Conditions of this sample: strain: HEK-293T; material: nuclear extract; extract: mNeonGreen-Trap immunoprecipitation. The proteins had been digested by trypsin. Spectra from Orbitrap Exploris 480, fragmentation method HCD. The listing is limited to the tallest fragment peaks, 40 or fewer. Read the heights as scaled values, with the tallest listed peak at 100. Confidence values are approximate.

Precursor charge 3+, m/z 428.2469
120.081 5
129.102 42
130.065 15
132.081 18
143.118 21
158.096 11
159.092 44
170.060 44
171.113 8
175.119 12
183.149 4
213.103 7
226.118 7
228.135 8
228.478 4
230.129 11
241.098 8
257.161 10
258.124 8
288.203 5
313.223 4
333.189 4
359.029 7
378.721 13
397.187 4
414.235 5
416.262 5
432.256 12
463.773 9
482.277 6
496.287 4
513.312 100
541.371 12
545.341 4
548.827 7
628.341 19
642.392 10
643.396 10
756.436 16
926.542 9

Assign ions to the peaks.
175.119 = y1 +R; 288.203 = y2 +I; 416.262 = y3 +Q; 513.312 = y4 +P; 257.161 = y4^2; 628.341 = y5 +D; 756.436 = y6 +K; 378.721 = y6^2; 926.542 = y8 +GI; 463.773 = y8^2; 548.827 = y10^2 +AV; 258.124 = b2 +WA; 496.287 = y4-NH3; 230.129 = a2; 143.118 = internal AV-CO; 171.113 = internal AV; 226.118 = internal PQ; 228.135 = internal AVG; 414.235 = internal GIKD; 159.092 = immonium W

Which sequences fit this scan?
  WAVGIKDPQIR (0.99)
Another precursor seems to contribute: KTVVLPPIVASR (3+, m/z 427.27): 333.189 = y3; 432.256 = y4; 541.371 = b5; 545.341 = y5; 642.392 = y6